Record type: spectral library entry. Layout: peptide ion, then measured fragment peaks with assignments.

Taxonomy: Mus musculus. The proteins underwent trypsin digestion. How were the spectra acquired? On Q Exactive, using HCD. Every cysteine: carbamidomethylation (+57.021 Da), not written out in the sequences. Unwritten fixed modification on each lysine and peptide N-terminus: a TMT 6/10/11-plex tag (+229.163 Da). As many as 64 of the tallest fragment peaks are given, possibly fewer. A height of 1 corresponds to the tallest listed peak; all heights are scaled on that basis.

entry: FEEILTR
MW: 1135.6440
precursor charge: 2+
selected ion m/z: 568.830
100.051, 0.046
102.055, 0.032 Imm-E
112.087, 0.098 Imm-R-NH3
113.071, 0.029
115.087, 0.052
116.071, 0.126
120.081, 0.082 Imm-F
144.077, 0.108
157.108, 0.030 y1-H2O
158.093, 0.242 y1-NH3
173.150, 0.022
175.119, 0.796 y1
176.160, 0.030
186.153, 0.056
187.144, 0.031 int. LT-CO
188.160, 0.072
197.129, 0.022 int. LT-H2O
199.108, 0.021
215.114, 0.032
215.139, 0.069 int. LT
216.134, 0.034
230.170, 0.520 cleaved tag
241.082, 0.021 int. EE-H2O
241.130, 0.036
243.134, 0.020 int. EI
259.093, 0.083 int. EE
259.140, 0.176 y2-NH3
276.167, 0.081 y2
277.118, 0.027
326.171, 0.033
349.244, 0.120 a1
354.165, 0.023 int. EEI-H2O
354.213, 0.027
372.177, 0.044 int. EEI
372.224, 0.066 y3-NH3
377.238, 0.186 b1
389.250, 0.042 y3
406.161, 0.042
474.224, 0.029
478.199, 0.024
478.287, 0.091 a2
502.335, 0.242 y4
506.282, 0.292 b2
546.817, 0.025
559.823, 0.050 precursor-H2O 2+
593.291, 0.020
607.329, 0.158 a3
613.364, 0.013 y5-H2O
631.378, 0.157 y5
635.324, 1.000 b3
720.413, 0.091 a4
747.417, 0.025
748.408, 0.467 b4
760.419, 0.087 y6
833.498, 0.040 a5
861.493, 0.163 b5
907.487, 0.058
944.521, 0.025 b6-H2O
961.497, 0.075
963.504, 0.080
964.508, 0.103
978.526, 0.107
979.526, 0.265
981.533, 0.294
END
Match confidence: 99%

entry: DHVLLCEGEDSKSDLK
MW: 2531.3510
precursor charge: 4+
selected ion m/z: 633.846
102.056, 0.031 Imm-E
110.072, 0.081 Imm-H
133.043, 0.084 Imm-C(cam)
176.160, 0.033
185.092, 0.054
188.160, 0.026
199.181, 0.031
201.087, 0.052
213.087, 0.024
227.634, 0.108
230.170, 0.353 cleaved tag
241.632, 0.152 b2 2+
257.171, 0.047
262.086, 0.034 int. CE-CO
274.122, 0.027 int. LC
277.169, 0.051
284.124, 0.044
290.081, 0.050 int. CE
291.166, 0.375 b3 2+
313.243, 0.026
314.134, 0.053
331.218, 0.036
333.710, 0.074
345.197, 0.211 b1
347.102, 0.030 int. CEG
347.708, 0.222 b4 2+
359.213, 0.124
376.276, 0.293 y1
397.172, 0.108
404.250, 0.048 b5 2+
415.182, 0.049
438.761, 0.027
454.261, 0.131 a2
472.298, 0.049
481.253, 0.031
482.256, 1.000 b2
489.360, 0.290 y2
496.241, 0.070
513.335, 0.164
524.842, 0.037 y5 2+
553.330, 0.097 a3
560.323, 0.022 int. DSK
568.358, 0.255 y6 2+
581.325, 0.515 b3
604.387, 0.031 y3
625.873, 0.086 y7 2+
626.419, 0.070
647.357, 0.038 int. DSKS
690.392, 0.032 y8 2+
691.420, 0.060 y4
694.409, 0.214 b4
718.903, 0.164 y9 2+
755.462, 0.062
774.420, 0.051 y10-H2O 2+
783.424, 0.078 y10 2+
807.493, 0.056 b5
854.529, 0.033
854.933, 0.027 y11-NH3 2+
863.441, 0.081 y11 2+
919.983, 0.036 y12 2+
948.447, 0.043
955.578, 0.025
978.583, 0.037
1279.674, 0.022
END
Match confidence: 99%

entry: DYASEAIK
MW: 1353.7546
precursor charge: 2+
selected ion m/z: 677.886
102.055, 0.037 Imm-E
110.072, 0.169
116.071, 0.036
136.076, 0.102 Imm-Y
158.092, 0.037
158.118, 0.071
173.150, 0.081
175.119, 0.187
175.156, 0.026
176.160, 0.101
186.076, 0.030
186.153, 0.047
188.128, 0.046
188.160, 0.086
191.640, 0.024
230.170, 1.000 cleaved tag
235.107, 0.024 int. YA
245.077, 0.094
247.108, 0.039
248.181, 0.039
273.213, 0.181
275.103, 0.046
288.120, 0.028 int. ASE
288.203, 0.039
345.197, 0.666 b1
359.213, 0.037
376.276, 0.735 y1
411.246, 0.044
433.298, 0.031
480.265, 0.174 a2
487.306, 0.028
489.360, 0.172 y2
508.263, 0.246 b2
551.301, 0.047 a3
560.397, 0.202 y3
579.297, 0.257 b3
638.336, 0.028 a4
646.362, 0.028
646.866, 0.037
647.343, 0.024
653.337, 0.026
666.331, 0.128 b4
668.878, 0.031 precursor-H2O 2+
689.441, 0.027 y4
690.436, 0.025
765.434, 0.043
767.378, 0.089 a5
776.473, 0.125 y5
777.360, 0.035 b5-H2O
795.370, 0.232 b5
847.509, 0.048 y6
866.411, 0.292 b6
872.203, 0.026
979.491, 0.042 b7
980.498, 0.046 b7 M+1
1010.568, 0.040 y7
1011.573, 0.044 y7 M+1
1117.612, 0.025
1120.612, 0.027
1179.618, 0.033
1181.631, 0.029
1197.634, 0.134
1199.639, 0.124
1200.641, 0.135
END
Match confidence: 99%